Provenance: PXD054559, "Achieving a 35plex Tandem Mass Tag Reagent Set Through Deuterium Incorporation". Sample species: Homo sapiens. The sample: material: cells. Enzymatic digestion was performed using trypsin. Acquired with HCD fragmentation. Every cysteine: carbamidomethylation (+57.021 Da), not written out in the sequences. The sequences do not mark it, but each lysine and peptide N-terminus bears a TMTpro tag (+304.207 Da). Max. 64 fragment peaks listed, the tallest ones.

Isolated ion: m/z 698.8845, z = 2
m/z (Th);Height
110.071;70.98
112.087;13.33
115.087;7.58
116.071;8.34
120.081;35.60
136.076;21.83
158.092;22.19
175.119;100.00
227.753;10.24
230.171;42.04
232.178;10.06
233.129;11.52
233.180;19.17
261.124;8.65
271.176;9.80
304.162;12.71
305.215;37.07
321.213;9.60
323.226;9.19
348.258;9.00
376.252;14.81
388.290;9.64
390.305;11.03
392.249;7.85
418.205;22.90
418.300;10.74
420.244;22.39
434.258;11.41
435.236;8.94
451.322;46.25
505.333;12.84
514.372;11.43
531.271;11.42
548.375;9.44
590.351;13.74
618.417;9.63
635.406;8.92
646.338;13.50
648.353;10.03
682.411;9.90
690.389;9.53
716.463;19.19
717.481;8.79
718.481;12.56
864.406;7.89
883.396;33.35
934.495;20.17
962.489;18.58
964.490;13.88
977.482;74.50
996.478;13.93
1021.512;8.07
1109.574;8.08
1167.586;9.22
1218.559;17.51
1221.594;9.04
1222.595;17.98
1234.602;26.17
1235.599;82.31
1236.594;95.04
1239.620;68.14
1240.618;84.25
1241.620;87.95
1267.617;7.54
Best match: AMCSEIILR
Reliability: 0.99
Modifications: only the fixed ones
Calculated monoisotopic mass: 1395.7539 Da
Cleavages seen: 5 of 8
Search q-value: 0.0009
Source protein: GPI alpha-1,4-mannosyltransferase I, stabilizing subunit (PIGX, Q8TBF5)
Neutral mass: 1395.754 Da
Assigned peaks:
imm R-NH3 112.087
y1-NH3 158.092
y1 175.119
y2-NH3 271.176
cleaved tag 305.215
a1 348.258
b1 376.252
y4 514.372
b5 883.396
b6 996.478
y8 1021.512
b7 1109.574